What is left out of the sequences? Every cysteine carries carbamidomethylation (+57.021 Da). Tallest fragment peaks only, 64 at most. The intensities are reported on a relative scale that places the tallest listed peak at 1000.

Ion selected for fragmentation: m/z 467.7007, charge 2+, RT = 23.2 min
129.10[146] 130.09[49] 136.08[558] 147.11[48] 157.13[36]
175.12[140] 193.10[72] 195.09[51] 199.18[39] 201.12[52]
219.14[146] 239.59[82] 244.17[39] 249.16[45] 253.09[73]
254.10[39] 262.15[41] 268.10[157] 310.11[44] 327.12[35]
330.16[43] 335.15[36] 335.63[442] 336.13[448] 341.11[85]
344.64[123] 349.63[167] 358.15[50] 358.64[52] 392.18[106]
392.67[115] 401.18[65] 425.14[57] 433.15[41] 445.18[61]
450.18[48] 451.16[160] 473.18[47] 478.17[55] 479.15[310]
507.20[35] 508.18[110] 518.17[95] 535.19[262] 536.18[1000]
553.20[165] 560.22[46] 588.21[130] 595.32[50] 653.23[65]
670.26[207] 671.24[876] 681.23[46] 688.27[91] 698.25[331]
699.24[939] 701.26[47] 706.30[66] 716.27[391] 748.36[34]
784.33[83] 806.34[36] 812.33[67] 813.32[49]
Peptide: QDDHGYIS
Estimated confidence: less likely, 30%
Also possible: other (more likely than not, 70%)
Observed mass: 933.387 Da
Assigned peaks:
ion	m/z
y(2)	219.14
y(7)	806.34
b(5)	553.20
b(6)	716.27
b(6)^2+	358.64
y(2)-H2O	201.12
b(3)-H2O	341.11
b(4)-H2O	478.17
b(4)-NH3	479.15
b(4)-H2O^2+	239.59
b(5)-H2O	535.19
b(5)-NH3	536.18
b(5)-H2O^2+	268.10
b(6)-H2O	698.25
b(6)-NH3	699.24
b(6)-H2O^2+	349.63
b(7)-NH3	812.33
a(6)	688.27
int. HG	195.09
int. DH	253.09
int. DHG	310.11
int. HGY	358.15
int. DDHG	425.14
int. DHGY	473.18
imm Y	136.08

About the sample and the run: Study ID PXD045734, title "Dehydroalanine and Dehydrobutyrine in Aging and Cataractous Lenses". Sample: Homo sapiens. The sample: material: lens fiber cells; extract: urea-insoluble fraction; lens region: inner nucleus. Protease: trypsin. Instrument: Q Exactive (fragmentation by HCD).